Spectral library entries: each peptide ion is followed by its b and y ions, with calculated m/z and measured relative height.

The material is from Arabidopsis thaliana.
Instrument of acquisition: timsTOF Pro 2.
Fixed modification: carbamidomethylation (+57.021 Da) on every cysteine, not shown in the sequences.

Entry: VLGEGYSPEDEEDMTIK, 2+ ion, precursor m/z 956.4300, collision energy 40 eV
361.2445	37	y3
492.2850	96	y4
619.3086	100	b6
706.3406	72	b7
980.4241	48	y8
1109.4667	80	y9
1206.5194	73	y10
1293.5515	72	y11
1513.6362	87	y13

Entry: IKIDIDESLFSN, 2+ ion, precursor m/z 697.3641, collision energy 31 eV
367.1612	100	y3
696.3199	85	y6
811.3469	57	y7
827.4509	58	b7
914.4829	69	b8
1027.5670	57	b9
1174.6354	35	b10
1261.6675	64	b11

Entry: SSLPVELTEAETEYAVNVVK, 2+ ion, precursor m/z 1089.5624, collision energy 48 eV
345.2496	100	y3
385.2082	70	b4
484.2766	45	b5
558.3610	87	y5
613.3192	68	b6
629.3981	52	y6
726.4033	19	b7
792.4614	12	y7
1022.5517	62	y9
1027.5306	92	b10
1151.5942	50	y10
1156.5732	18	b11
1222.6313	57	y11
1257.6208	25	b12
1452.7217	56	y13
1549.7268	71	b14
1565.8058	43	y14
1620.7639	42	b15

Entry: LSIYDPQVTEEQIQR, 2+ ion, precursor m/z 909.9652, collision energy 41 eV
303.1775	30	y2
314.2074	66	b3
477.2708	42	b4
592.2977	59	b5
673.3628	26	y5
903.4531	75	y7
916.4775	58	b8
1002.5214	100	y8
1017.5251	18	b9
1227.6328	44	y10
1342.6598	44	y11
1505.7230	46	y12

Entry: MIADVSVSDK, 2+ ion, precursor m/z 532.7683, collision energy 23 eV
245.1318	32	b2
316.1689	37	b3
349.1718	33	y3
431.1959	21	b4
448.2402	49	y4
530.2643	30	b5
535.2722	34	y5
617.2963	27	b6
634.3406	35	y6
749.3676	77	y7
820.4047	100	y8
933.4888	36	y9

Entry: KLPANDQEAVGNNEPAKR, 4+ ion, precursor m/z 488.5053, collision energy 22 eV
339.2391	74	b3
374.2510	54	y3
443.2305	73	y8++
471.3038	18	y4
484.2458	46	b9++
492.7647	48	y9++
528.2833	100	y10++
600.3464	49	y5
885.4537	43	y8
896.4472	24	b8

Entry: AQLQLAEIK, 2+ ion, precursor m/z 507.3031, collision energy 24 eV
460.2766	21	y4
573.3607	81	y5
625.3668	33	b6
701.4192	100	y6
814.5033	98	y7
867.4935	57	b8

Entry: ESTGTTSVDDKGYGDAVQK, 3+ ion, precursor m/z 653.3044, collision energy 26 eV
375.1510	44	b4
540.7697	100	y10++
560.3038	62	y5
598.2831	69	y11++
647.8173	67	y12++
691.3333	59	y13++
741.8572	65	y14++
792.3810	76	y15++
820.8917	46	y16++
837.4101	51	y8
871.4156	76	y17++

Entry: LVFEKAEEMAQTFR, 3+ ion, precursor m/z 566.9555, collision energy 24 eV
423.2350	33	y3
441.7105	42	y7++
506.2318	39	y8++
551.2936	33	y4
605.7979	8	y10++
622.3307	44	y5
743.8534	100	y12++
753.3712	20	y6
793.3876	53	y13++
817.4454	42	b7
882.4138	49	y7
1082.4935	65	y9
1210.5885	5	y10

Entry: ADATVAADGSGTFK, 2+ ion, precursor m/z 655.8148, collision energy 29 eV
458.2245	8	b5
539.2824	72	y5
596.3038	89	y6
600.2988	43	b7
711.3308	65	y7
782.3679	51	y8
853.4050	100	y9
952.4734	31	y10

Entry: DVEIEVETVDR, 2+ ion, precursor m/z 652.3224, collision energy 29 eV
344.1452	86	b3
457.2293	59	b4
586.2719	100	b5
619.3046	72	y5
718.3730	92	y6
847.4156	71	y7
960.4996	61	y8
1089.5422	46	y9